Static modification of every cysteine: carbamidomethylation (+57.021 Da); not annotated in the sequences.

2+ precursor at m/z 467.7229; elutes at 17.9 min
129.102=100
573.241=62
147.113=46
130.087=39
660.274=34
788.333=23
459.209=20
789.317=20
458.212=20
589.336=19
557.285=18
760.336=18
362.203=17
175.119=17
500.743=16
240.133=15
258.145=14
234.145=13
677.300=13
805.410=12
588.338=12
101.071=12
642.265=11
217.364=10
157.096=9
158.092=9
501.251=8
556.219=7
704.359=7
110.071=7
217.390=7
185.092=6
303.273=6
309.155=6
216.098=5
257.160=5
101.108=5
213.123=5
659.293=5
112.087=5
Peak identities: immonium Q at 101.071 | immonium K at 101.108 | immonium R-NH3 at 112.087 | y1-H2O at 129.102 | y1-NH3 at 130.087 | y1 at 147.113 | internal-SQ at 216.098 | y2-H2O at 257.160 | y2-NH3 at 258.145 | y3 at 362.203 | b3 at 458.212 | parent-NH3++ at 459.209 | b4-NH3 at 556.219 | b4 at 573.241 | b5-H2O at 642.265 | b5 at 660.274 | a6 at 760.336 | b6 at 788.333
Sequence: RWDDSQK [near certain, 99%]
PTMs: none
Formula: C39H59N13O14
Theoretical neutral mass: 933.4304 Da
Protein match: Hsp90 co-chaperone Cdc37 (CDC37, Q16543)
Residues: 167-173
Observed mass: 933.431 Da
Residues the ladder does not order: R1-D3

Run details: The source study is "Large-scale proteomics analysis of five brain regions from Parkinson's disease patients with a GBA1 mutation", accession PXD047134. The sample was sourced from Homo sapiens. Sample details: material: brain tissue; clinical group: idiopathic Parkinson's disease. Proteins were subjected to digestion with trypsin. Acquired on Q Exactive HF with HCD.